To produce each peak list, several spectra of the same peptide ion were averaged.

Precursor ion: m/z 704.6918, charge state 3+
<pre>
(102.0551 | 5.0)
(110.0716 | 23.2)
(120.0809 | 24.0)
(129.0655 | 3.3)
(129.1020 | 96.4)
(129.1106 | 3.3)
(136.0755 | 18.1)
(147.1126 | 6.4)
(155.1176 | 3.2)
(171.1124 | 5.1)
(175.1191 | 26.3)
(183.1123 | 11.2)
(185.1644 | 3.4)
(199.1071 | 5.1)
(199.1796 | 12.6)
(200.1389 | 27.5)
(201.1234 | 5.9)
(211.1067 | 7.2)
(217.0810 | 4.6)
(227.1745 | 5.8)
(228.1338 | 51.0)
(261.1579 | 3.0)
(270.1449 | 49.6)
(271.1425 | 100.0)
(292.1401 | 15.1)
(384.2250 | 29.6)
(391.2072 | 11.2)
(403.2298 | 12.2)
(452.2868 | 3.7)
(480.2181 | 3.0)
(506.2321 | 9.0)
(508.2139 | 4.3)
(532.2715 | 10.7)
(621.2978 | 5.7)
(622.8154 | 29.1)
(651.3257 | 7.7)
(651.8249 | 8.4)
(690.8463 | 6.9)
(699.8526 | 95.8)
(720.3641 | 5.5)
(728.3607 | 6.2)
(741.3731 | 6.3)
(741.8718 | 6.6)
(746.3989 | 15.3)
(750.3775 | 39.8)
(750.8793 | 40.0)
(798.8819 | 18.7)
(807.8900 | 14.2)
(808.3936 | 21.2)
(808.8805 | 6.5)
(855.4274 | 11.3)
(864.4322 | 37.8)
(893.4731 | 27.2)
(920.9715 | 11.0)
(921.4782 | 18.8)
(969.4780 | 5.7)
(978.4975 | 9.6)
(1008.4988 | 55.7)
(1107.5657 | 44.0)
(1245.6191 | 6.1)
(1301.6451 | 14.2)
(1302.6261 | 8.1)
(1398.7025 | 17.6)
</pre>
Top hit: INIID[+43.9898]TPGHVDFTIEVER (99%)
Mods: carboxylation on D5
Elemental formula: C93H146N24O32
Calculated mass: 2111.0535 Da
Bonds covered: 12 of 17
From protein: Elongation factor G (fusA, P0A6M8)
Position in protein: 84-101
Interpreted peaks:
- y1, 175.1191
- y3, 403.2298
- y4, 532.2715
- y6, 746.3989
- y7, 893.4731
- y8, 1008.4988
- y9, 1107.5657
- y10 2+, 622.8154
- y11, 1301.6451
- y11 2+, 651.3257
- y12, 1398.7025
- y12 2+, 699.8526
- y13 2+, 750.3775
- b2, 228.1338
- b15 2+, 855.4274
- b17 2+, 969.4780
- y12-H2O 2+, 690.8463
- y13-H2O 2+, 741.3731
- b2-NH3, 211.1067
- a2, 200.1389
- internal TP-CO, 171.1124
- internal TP, 199.1071
- internal II-CO, 199.1796
- internal II, 227.1745
- internal PGH, 292.1401
- internal PGHV, 391.2072
- internal PGHVD, 506.2321
- imm(E), 102.0551
- imm(H), 110.0716
- imm(F), 120.0809
- imm(R), 129.1106
- y11 2+ iso1, 651.8249
- y13-H2O 2+ iso1, 741.8718
- y13 2+ iso1, 750.8793

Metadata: Species: Escherichia coli. Precursor fragmentation: HCD.